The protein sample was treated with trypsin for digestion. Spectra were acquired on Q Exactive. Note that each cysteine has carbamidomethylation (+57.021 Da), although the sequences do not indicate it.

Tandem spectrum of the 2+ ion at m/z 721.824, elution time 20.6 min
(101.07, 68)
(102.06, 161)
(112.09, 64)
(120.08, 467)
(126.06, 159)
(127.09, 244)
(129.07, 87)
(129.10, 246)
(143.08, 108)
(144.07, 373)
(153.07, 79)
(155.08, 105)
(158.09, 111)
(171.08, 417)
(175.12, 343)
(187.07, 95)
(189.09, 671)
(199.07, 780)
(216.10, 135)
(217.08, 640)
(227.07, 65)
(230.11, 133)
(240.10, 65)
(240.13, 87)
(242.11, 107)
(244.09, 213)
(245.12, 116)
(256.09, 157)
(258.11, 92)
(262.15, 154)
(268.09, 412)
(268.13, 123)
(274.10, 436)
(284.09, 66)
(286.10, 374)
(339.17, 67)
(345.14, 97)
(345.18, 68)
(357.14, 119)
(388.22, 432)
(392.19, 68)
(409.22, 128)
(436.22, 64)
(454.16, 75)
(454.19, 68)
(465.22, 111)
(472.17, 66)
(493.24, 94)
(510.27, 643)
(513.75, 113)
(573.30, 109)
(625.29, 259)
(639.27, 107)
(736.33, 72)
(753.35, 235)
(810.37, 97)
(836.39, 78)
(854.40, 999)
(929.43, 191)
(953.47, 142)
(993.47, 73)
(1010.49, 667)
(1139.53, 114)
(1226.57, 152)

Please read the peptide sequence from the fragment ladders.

The precursor at m/z 721.824 with charge 2+ has a neutral mass of 1441.633 Da.

Take water plus a proton (19.018) as the start and read the y series from the C-terminus:
y1 175.12: +156.10 = R
y2 262.15: +87.03 = S
y3 409.22: +147.07 = F
y4 510.27: +101.05 = T
y5 625.29: +115.02 = D
y6 753.35: +128.06 = Q
y7 854.40: +101.05 = T
y8 953.47: +99.07 = V
y9 1010.49: +57.02 = G
y10 1139.53: +129.04 = E
y11 1226.57: +87.04 = S
From the last y ion up to MH+: 216.07 = a gap that may be D + T, or E + S (this step gives no order)

So far the sequence reads {216.07}SEGVTQDTFSR, with masses in place of the unread parts.

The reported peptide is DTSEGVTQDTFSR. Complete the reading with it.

The gap of 216.07 is DT, calculated 216.075.
Whole peptide: calculated 1441.632 Da, measured 1441.633.

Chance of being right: 0.99
Labelled peaks:
| m/z | ion |
|---|---|
| 101.07 | imm Q |
| 102.06 | imm E |
| 112.09 | imm R-17 |
| 120.08 | imm F |
| 158.09 | y1-17 |
| 175.12 | y1 |
| 187.07 | int(EG) |
| 189.09 | a2 |
| 199.07 | b2-18 |
| 216.10 | int(QD-28) |
| 217.08 | b2 |
| 230.11 | int(TQ) |
| 244.09 | int(QD) |
| 245.12 | y2-17 |
| 256.09 | int(SEG-18) |
| 262.15 | y2 |
| 274.10 | int(SEG) |
| 286.10 | b3-18 |
| 345.14 | int(TQD) |
| 392.19 | y3-17 |
| 409.22 | y3 |
| 472.17 | b5-18 |
| 493.24 | y4-17 |
| 510.27 | y4 |
| 625.29 | y5 |
| 736.33 | y6-17 |
| 753.35 | y6 |
| 836.39 | y7-18 |
| 854.40 | y7 |
| 953.47 | y8 |
| 993.47 | y9-17 |
| 1010.49 | y9 |
| 1139.53 | y10 |
| 1226.57 | y11 |